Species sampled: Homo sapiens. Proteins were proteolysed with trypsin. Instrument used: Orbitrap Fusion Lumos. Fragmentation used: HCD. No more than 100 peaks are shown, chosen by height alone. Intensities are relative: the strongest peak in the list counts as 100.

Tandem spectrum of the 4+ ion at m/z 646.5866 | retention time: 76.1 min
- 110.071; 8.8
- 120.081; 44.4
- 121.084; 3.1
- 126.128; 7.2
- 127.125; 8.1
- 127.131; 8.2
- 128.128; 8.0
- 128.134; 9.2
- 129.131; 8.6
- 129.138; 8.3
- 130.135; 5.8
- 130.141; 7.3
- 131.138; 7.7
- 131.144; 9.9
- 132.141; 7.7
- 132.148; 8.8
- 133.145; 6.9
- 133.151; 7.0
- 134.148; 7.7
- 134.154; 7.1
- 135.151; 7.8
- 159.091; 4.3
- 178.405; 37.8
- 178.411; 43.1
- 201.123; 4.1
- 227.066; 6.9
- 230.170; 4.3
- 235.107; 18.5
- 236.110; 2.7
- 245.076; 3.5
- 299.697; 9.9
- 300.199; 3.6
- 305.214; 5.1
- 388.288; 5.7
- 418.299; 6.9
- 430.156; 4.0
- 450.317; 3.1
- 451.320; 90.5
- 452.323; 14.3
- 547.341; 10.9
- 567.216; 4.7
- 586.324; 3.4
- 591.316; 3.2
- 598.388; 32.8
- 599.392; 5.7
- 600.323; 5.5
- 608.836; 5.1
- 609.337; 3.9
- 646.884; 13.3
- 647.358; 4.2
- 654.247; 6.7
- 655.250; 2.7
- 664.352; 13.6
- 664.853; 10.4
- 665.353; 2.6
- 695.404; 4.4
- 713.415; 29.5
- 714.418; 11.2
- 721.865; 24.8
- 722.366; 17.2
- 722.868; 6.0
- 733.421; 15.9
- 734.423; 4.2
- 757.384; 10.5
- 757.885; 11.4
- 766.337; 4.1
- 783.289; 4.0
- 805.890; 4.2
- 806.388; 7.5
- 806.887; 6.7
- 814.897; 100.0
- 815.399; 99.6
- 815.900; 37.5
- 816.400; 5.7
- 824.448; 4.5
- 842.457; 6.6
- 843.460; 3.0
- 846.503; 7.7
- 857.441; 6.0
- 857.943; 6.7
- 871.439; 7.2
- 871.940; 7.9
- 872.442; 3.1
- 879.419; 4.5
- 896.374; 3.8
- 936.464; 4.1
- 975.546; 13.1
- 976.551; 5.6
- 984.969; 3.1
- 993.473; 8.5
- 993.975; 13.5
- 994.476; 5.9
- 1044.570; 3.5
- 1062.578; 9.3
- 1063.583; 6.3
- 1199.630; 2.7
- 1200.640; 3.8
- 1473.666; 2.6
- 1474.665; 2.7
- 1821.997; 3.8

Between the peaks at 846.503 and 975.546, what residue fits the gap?
Observed difference: 129.043. Matching residue: glutamate (E). Residue mass: 129.043.

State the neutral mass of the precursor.
(m/z − 1.00728) × 4 = 2582.317 Da.

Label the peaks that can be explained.
451.320: y1 +K[+304.2071]
598.388: y2 +F
299.697: y2++
713.415: y3 +D
842.457: y4 +E
418.299: b1 +[+304.2071]-I
547.341: b2 +E
733.421: b3 +W
846.503: b4 +L
975.546: b5 +E
1062.578: b6 +S
1199.630: b7 +H
600.323: b7++
664.352: b8++ +Q
721.865: b9++ +D
757.384: b10++ +A
814.897: b11++ +D
871.439: b12++ +I
993.473: b14++ +ED
695.404: y3-H2O
824.448: y4-H2O
1044.570: b6-H2O
591.316: b7-H2O++
805.890: b11-H2O++
806.388: b11-NH3++
984.969: b14-NH3++
227.066: internal-ED-H2O
245.076: internal-ED
430.156: internal-QDAD
110.071: imm H
120.081: imm F
159.091: imm W
305.214: intact tag
126.128: tag reporter
127.125: tag reporter
127.131: tag reporter
128.128: tag reporter
128.134: tag reporter
129.131: tag reporter
129.138: tag reporter
130.135: tag reporter
130.141: tag reporter
131.138: tag reporter
131.144: tag reporter
132.141: tag reporter
132.148: tag reporter
133.145: tag reporter
133.151: tag reporter
134.148: tag reporter
134.154: tag reporter
135.151: tag reporter
121.084: imm F 13C
300.199: y2++ 13C
452.323: y1 13C
599.392: y2 13C
664.853: b8++ 13C
665.353: b8++ 13C2
714.418: y3 13C
722.366: b9++ 13C
722.868: b9++ 13C2
734.423: b3 13C
757.885: b10++ 13C
806.887: b11-NH3++ 13C
815.399: b11++ 13C
815.900: b11++ 13C2
816.400: b11++ 13C3
843.460: y4 13C
871.940: b12++ 13C
872.442: b12++ 13C2
976.551: b5 13C
993.975: b14++ 13C
994.476: b14++ 13C2
1063.583: b6 13C
1200.640: b7 13C

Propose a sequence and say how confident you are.
[+304.2071]-IEWLESHQDADIEDFK[+304.2071], probability 0.99

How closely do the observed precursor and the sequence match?
A theoretical m/z of 646.5860 puts the error at +0.9 ppm.

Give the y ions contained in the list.
y1, y2, y3 and y4.